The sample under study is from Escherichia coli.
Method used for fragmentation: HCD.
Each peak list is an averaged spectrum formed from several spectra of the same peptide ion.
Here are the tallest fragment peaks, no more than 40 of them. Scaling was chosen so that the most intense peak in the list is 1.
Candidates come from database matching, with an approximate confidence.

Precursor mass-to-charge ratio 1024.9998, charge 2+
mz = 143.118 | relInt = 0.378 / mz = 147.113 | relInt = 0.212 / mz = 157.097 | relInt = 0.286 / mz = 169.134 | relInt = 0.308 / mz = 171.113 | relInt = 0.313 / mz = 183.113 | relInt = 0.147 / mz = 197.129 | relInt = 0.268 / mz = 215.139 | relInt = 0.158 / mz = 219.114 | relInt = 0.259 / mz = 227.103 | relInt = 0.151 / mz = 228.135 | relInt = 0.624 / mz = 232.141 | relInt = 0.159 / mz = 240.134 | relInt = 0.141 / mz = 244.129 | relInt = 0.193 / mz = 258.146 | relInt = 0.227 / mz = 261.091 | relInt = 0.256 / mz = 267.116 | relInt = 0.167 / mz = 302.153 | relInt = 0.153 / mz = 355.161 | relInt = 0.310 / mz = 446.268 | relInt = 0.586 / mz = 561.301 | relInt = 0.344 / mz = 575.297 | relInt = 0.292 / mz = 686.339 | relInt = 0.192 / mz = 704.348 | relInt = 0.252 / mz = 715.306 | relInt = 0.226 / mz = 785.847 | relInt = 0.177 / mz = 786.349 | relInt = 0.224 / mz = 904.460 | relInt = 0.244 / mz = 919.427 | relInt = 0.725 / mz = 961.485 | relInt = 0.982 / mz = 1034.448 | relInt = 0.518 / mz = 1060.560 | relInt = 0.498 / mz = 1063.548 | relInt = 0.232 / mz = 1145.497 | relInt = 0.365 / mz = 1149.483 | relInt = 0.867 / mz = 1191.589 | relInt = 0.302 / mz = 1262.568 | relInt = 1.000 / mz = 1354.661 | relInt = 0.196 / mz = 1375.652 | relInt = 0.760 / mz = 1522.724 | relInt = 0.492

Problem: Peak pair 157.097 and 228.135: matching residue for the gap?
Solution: Gap of 71.038 observed, consistent with residue mass 71.037 for alanine (A).

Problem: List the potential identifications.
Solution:
  GVALDAFLLDDGWDDLTGR (confident, 99%)

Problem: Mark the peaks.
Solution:
* 143.118 = internal VA-CO
* 157.097 = b2+
* 171.113 = internal VA
* 197.129 = internal LT-H2O
* 215.139 = internal LT
* 219.114 = internal AF
* 228.135 = b3+
* 232.141 = y2+
* 561.301 = y5+
* 919.427 = y8+
* 1034.448 = y9+
* 1149.483 = y10+
* 1262.568 = y11+
* 1375.652 = y12+
* 1522.724 = y13+

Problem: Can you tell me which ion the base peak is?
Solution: m/z 1262.568 is labelled y11+, which refers to the last 11 residues (LDDGWDDLTGR), charge 1+.